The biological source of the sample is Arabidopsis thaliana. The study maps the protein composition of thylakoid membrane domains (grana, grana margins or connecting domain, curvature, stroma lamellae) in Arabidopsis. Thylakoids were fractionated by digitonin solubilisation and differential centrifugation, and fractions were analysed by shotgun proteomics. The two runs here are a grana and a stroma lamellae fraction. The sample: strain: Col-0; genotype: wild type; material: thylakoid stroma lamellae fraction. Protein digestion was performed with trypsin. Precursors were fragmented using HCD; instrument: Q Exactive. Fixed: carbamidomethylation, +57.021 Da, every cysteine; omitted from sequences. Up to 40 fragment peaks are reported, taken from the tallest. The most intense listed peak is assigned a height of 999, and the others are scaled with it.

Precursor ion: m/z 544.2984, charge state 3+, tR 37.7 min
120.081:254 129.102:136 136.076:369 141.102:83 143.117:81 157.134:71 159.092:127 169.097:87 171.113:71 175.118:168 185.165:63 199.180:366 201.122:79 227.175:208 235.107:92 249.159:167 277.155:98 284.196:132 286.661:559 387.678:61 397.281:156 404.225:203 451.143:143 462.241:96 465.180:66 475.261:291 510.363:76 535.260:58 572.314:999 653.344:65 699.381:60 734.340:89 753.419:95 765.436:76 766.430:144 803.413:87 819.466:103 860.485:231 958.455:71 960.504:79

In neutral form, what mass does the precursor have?
Applying (m/z − 1.00728) × 3 yields 1629.873 Da.

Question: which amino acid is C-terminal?
Arginine, R.

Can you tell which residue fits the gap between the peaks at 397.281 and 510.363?
Spacing 113.082 -> leucine or isoleucine (L/I), residue mass 113.084.

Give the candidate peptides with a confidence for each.
IIIGLYGDDVPAGTAR (prob. 98%)

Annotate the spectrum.
136.08 -> immonium Y, 141.10 -> internal-PA-28, 143.12 -> internal-IG-28, 169.10 -> internal-PA, 171.11 -> internal-IG, 175.12 -> y1, 199.18 -> a2, 227.18 -> b2, 249.16 -> internal-LY-28, 277.16 -> internal-LY, 284.20 -> internal-IIG, 286.66 -> y6^2, 397.28 -> b4, 404.23 -> y4, 451.14 -> internal-YGDD, 475.26 -> y5, 510.36 -> b5, 572.31 -> y6, 958.46 -> y10, 960.50 -> b9